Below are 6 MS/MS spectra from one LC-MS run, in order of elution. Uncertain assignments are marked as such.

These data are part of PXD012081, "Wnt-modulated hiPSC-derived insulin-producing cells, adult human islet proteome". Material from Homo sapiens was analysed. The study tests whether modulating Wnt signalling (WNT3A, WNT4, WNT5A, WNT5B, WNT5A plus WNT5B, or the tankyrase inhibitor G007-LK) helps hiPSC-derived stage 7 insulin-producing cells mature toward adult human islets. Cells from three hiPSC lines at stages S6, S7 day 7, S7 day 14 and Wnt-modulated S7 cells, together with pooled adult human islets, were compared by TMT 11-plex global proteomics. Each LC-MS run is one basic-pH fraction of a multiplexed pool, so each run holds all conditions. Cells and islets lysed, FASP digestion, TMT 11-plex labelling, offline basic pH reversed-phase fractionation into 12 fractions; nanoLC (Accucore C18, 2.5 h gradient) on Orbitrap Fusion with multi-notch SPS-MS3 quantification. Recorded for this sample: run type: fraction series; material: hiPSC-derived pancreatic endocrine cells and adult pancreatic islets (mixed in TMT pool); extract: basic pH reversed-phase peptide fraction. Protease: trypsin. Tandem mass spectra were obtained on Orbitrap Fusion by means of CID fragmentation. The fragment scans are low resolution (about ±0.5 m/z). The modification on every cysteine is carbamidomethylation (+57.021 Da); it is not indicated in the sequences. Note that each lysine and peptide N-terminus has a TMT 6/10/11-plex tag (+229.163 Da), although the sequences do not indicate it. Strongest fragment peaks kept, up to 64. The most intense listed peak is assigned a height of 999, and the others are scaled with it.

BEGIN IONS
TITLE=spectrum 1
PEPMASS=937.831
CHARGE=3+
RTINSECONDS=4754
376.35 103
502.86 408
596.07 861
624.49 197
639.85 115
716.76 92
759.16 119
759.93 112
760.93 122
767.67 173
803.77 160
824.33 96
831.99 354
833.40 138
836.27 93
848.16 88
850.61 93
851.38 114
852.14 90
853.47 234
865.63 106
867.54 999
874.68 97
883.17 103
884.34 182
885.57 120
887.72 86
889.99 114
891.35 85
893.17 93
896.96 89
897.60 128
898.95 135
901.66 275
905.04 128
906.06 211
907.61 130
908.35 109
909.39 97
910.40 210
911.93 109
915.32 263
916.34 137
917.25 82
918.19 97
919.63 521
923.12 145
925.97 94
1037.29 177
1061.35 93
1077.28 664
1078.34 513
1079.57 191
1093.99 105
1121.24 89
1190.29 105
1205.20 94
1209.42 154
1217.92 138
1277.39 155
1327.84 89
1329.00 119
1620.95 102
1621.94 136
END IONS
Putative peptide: SKSQDADSPGSSGAPENLTFK at M+1 [near certain, 99%]
Fragment assignments:
* 502.86 = b5^2
* 596.07 = b7^2
* 767.67 = y13^2
* 831.99 = b13^2 or y20^3
* 851.38 = y5
* 867.54 = b14^2
* 1037.29 = b17^2
* 1077.28 = y7
* 1078.34 = y7 isotope
* 1093.99 = b18^2
* 1190.29 = b7
* 1217.92 = b20^2
* 1277.39 = b8

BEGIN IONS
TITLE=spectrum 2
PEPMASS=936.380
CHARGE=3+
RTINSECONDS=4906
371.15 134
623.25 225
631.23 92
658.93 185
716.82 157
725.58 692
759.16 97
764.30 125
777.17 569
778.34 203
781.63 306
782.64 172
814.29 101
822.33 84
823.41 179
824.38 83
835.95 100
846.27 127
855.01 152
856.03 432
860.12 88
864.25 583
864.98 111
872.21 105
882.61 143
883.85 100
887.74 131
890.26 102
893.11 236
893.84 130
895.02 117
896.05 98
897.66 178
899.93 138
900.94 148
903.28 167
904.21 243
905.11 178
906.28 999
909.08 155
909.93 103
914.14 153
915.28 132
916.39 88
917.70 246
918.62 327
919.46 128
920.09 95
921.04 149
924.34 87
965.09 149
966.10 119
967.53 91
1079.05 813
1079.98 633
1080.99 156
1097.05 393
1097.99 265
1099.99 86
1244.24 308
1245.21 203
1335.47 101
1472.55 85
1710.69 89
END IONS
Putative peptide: TACDCQNPSADLFCCPECDTR at M+1 [very likely, 85%]
Fragment assignments:
* 725.58 = b11^2
* 759.16 = y6-18
* 777.17 = y6
* 778.34 = y6 isotope
* 781.63 = b12^2
* 846.27 = b13-18^2
* 855.01 = b13^2 or y14-18^2
* 864.25 = y14^2
* 920.09 = y7-17
* 921.04 = y15^2
* 965.09 = b6
* 1079.05 = b7
* 1079.98 = b7 isotope
* 1097.05 = y8
* 1097.99 = y8 isotope
* 1244.24 = y9
* 1245.21 = y9 isotope

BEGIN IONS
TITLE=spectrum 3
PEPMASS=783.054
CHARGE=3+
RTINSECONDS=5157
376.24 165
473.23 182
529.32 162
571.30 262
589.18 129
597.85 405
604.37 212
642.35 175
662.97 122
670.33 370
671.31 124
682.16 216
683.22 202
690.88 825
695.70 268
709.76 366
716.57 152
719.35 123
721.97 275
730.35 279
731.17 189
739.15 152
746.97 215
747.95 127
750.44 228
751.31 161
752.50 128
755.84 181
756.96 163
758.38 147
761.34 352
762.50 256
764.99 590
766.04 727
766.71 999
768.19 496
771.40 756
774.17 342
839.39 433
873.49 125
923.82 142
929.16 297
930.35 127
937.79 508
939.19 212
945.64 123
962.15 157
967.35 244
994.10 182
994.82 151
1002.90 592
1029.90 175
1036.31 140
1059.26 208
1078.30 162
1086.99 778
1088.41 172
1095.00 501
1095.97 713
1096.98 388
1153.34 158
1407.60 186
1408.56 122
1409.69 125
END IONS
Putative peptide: unidentified

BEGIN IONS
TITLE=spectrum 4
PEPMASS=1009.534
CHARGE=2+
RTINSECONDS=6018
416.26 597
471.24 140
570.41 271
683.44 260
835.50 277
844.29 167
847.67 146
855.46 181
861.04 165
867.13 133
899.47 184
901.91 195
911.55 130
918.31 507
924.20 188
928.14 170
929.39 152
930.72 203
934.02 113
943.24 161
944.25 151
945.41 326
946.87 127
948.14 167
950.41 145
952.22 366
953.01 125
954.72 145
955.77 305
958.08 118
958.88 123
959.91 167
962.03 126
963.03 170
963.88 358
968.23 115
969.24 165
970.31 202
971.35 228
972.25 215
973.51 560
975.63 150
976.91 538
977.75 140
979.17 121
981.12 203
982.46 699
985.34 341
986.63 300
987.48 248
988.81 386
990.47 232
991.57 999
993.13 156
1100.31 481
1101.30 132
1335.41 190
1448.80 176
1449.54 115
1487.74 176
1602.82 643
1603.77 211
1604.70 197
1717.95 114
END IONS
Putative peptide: AIGVLTSGGDAQGMN[Deamidated]AAVR [near certain, 99%]
Fragment assignments:
* 416.26 = y4
* 471.24 = b3
* 570.41 = b4
* 683.44 = b5
* 911.55 = b8-17
* 918.31 = y9
* 1448.80 = y15
* 1487.74 = b14
* 1602.82 = b15
* 1603.77 = b15 isotope
* 1717.95 = y18

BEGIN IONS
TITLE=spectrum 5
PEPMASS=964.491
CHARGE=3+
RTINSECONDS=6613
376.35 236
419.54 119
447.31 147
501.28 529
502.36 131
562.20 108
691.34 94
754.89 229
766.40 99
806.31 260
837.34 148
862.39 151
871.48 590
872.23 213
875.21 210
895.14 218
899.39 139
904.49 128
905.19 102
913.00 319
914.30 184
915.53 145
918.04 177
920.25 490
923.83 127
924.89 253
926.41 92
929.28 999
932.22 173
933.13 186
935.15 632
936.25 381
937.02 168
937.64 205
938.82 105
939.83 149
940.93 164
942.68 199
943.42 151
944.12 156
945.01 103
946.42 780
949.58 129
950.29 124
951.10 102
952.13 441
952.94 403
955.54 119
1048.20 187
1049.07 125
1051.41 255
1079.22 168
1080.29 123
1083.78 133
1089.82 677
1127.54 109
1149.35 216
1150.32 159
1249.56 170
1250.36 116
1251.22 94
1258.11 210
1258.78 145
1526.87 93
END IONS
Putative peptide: GTLPPAALESSDSANTTIEDEDAK at M+1 [near certain, 99%]
Fragment assignments:
* 376.35 = y1
* 447.31 = y2
* 501.28 = b3
* 502.36 = b3 isotope
* 562.20 = y3
* 691.34 = y4
* 754.89 = b14-18^2
* 766.40 = b6
* 806.31 = y5
* 837.34 = b7
* 871.48 = b16^2
* 913.00 = b17-18^2
* 935.15 = y6
* 936.25 = y6 isotope
* 950.29 = b8
* 1048.20 = y7
* 1049.07 = y7 isotope
* 1149.35 = y8
* 1150.32 = y8 isotope
* 1258.11 = b23^2

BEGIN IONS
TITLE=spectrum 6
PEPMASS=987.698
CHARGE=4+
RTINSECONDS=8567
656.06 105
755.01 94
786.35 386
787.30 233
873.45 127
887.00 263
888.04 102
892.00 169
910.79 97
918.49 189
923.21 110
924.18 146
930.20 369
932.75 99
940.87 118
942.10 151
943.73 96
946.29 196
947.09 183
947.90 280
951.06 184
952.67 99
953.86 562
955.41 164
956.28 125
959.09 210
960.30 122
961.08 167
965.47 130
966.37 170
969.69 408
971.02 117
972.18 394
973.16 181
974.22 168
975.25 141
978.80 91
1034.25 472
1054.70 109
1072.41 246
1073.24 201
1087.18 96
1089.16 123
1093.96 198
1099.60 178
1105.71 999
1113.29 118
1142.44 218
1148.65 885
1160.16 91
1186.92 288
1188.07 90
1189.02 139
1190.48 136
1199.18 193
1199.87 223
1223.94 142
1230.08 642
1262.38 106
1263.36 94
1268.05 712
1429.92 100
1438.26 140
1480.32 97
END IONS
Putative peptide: DNLTLWTSDM[Oxidation]QGDGEEQNKEALQDVEDENQ plus a sodium ion in place of a proton (+21.982 Da), site not determined [toss-up, 40%]
Fragment assignments:
* 656.06 = b4-17
* 786.35 = b5
* 787.30 = b5 isotope
* 959.09 = y8-17
* 972.18 = b6
* 973.16 = b6 isotope
* 1089.16 = y9
* 1113.29 = y17^2
* 1160.16 = y10
* 1199.18 = y19^2
* 1429.92 = b21^2